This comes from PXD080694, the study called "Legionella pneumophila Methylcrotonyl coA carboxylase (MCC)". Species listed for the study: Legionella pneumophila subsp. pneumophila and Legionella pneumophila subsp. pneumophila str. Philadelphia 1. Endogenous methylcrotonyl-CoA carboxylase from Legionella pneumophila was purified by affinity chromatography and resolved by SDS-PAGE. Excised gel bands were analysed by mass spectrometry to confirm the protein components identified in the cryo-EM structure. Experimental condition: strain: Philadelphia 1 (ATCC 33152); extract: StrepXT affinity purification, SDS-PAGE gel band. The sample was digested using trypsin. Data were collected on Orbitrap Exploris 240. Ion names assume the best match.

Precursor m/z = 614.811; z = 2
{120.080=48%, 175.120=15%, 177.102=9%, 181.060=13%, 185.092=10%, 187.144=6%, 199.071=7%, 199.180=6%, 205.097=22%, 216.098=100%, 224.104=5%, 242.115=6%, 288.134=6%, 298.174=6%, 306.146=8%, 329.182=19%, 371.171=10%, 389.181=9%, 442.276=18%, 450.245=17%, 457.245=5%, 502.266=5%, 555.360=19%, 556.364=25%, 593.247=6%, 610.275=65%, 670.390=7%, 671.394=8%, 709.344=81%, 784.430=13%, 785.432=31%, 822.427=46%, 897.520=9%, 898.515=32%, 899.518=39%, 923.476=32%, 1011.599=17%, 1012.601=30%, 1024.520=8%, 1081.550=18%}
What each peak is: {"y1 +R": 175.12, "y4 +GFA": 450.25, "y5 +C[+57.0215]": 610.28, "y6 +V": 709.34, "y7 +L": 822.43, "y8 +T": 923.48, "y9 +T": 1024.52, "y10 +G": 1081.55, "b2 +FG": 205.10, "b3 +T": 306.15, "y5-NH3": 593.25, "b3-H2O": 288.13, "b4-H2O": 389.18, "b5-H2O": 502.27, "a2": 177.10, "imm. F": 120.08}
Possible identities: {"FGTTLVC[+57.0215]GFAR": "99%"}
Modifications: carbamidomethylation on C7
Molecular formula: C55H85N15O15S
Calculated mass: 1227.6070 Da
Explained intensity: 47%
Bond coverage: 8 of 10
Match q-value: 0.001
Species: Legionella pneumophila
Neutral mass: 1227.607 Da
Peptide ends: one end was not made by the enzyme